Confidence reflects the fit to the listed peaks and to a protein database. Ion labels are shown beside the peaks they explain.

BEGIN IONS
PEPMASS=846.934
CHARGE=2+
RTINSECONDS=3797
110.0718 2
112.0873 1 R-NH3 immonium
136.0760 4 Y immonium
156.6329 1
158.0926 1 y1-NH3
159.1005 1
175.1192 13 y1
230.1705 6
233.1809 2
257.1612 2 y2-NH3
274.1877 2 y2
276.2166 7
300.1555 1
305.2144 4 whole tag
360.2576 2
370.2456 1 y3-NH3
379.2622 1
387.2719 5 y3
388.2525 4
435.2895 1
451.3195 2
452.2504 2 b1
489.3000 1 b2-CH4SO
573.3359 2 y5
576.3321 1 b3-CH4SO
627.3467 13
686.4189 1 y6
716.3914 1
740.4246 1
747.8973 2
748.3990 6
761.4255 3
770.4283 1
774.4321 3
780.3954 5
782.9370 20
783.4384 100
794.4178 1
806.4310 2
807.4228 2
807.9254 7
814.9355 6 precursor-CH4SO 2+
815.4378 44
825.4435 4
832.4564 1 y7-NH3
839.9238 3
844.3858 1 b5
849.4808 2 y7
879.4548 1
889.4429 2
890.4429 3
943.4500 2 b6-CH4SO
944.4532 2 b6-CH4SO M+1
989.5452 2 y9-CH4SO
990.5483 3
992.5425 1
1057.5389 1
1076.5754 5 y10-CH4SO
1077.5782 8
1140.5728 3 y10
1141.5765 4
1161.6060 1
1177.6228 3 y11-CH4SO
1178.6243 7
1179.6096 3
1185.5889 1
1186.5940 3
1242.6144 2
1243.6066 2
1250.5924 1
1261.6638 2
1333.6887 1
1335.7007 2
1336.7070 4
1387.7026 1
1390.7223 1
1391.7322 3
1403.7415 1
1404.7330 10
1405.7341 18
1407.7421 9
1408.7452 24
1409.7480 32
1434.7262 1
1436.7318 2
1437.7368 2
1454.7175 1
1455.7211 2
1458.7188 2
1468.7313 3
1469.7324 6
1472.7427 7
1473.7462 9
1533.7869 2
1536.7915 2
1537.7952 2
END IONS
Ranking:
1. (tmtpro)-M(ox)TSGM(ox)YLGEIVR (90%)
Mods: a TMTpro tag on the N-terminus, oxidation on M1 and oxidation on M5
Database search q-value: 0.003
Source protein: Hexokinase HKDC1 (HKDC1, Q2TB90)
Location: 743-754
Measured neutral mass: 1691.853 Da
Order not fixed by the main ion series: S3-M5, G8-E9

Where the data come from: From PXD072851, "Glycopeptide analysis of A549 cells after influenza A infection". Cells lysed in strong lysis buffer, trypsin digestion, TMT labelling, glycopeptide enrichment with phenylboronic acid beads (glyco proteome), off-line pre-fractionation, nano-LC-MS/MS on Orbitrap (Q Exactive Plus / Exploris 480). The sample: organism: Homo sapiens; influenza A virus; strain: A549; material: cells; fraction: F14. The enzyme used for digestion was trypsin. Fragmentation: HCD.